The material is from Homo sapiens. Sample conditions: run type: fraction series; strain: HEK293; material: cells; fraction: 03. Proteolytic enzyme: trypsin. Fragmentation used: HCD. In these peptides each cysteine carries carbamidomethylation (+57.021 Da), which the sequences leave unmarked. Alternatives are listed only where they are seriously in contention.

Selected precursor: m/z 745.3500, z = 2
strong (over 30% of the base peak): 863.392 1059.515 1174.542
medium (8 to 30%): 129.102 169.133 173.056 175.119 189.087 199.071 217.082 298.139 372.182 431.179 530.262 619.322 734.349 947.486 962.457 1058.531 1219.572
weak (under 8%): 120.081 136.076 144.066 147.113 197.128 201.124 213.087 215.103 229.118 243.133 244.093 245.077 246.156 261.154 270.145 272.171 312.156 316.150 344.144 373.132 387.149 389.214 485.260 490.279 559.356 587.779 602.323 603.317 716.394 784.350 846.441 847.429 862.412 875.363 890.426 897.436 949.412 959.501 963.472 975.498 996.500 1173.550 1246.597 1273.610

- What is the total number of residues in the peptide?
  13 residues in total.

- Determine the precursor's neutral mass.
  Result 1488.685 Da; calc: (m/z − 1.00728) × 2.

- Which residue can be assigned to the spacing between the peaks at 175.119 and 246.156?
  The two peaks differ by 71.037; this matches alanine (A), residue mass 71.037.

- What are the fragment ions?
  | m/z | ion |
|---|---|
| 175.119 | y1 +R |
| 246.156 | y2 +A |
| 490.279 | y4 +ML |
| 619.322 | y5 +E |
| 734.349 | y6 +D |
| 863.392 | y7 +Q[+0.9840] |
| 962.457 | y8 +V |
| 1059.515 | y9 +P |
| 530.262 | y9²⁺ |
| 1174.542 | y10 +D |
| 587.779 | y10²⁺ |
| 1273.610 | y11 +V |
| 217.082 | b2 +DT |
| 316.150 | b3 +V |
| 431.179 | b4 +D |
| 199.071 | b2-H2O |
| 298.139 | b3-H2O |
| 189.087 | a2 |
| 169.133 | internal PV-CO |
| 197.128 | internal PV |
| 201.124 | internal TV |
| 213.087 | internal DP |
| 215.103 | internal VD |
| 229.118 | internal VQ[+0.9840] |
| 245.077 | internal Q[+0.9840]D |
| 312.156 | internal VDP |
| 344.144 | internal VQ[+0.9840]D |

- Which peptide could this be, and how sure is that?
  DTVDPVQ[+0.9840]DEMLAR - secure, 99%

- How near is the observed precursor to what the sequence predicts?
  From the calculated m/z, 745.3456, an error of +5.9 ppm follows.

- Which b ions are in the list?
  b2, b3 and b4.

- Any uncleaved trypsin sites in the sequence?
  Missed sites: 0.